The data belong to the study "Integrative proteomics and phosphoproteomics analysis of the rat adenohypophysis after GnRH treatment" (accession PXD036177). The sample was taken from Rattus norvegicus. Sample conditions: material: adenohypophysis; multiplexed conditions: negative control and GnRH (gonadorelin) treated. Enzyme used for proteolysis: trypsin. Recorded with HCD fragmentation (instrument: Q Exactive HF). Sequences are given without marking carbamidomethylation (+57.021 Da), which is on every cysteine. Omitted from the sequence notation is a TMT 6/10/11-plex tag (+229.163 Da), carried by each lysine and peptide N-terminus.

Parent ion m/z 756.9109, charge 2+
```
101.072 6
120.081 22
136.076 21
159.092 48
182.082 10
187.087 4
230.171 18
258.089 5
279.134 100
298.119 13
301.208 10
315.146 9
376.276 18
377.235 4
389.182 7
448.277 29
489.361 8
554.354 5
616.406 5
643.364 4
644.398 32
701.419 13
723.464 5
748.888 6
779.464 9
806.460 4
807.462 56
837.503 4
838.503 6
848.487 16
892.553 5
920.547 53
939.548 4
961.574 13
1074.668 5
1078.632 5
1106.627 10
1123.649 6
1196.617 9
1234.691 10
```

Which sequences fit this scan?
AFPVYLWQPY
P(correct): 0.99

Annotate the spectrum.
101.07 (Imm-Q) | 120.08 (Imm-F) | 136.08 (Imm-Y) | 159.09 (Imm-W) | 182.08 (y1) | 230.17 (cleaved tag) | 279.13 (y2) | 301.21 (b1) | 315.15 (int. WQ) | 389.18 (y3-H2O) | 448.28 (b2) | 616.41 (a4) | 644.40 (b4) | 779.46 (a5) | 807.46 (b5) | 892.55 (a6) | 920.55 (b6) | 1078.63 (a7) | 1106.63 (b7) | 1234.69 (b8)

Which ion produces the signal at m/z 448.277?
That's b2 at m/z 448.277, in other words the first 2 residues (AF), charge 1+.

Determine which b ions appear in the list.
b1, b2, b4, b5, b6, b7 and b8.

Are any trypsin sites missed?
Missed sites: 0.

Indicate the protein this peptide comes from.
Protein Niban 1 (Niban1, Q9ESN0), residues 160 to 169.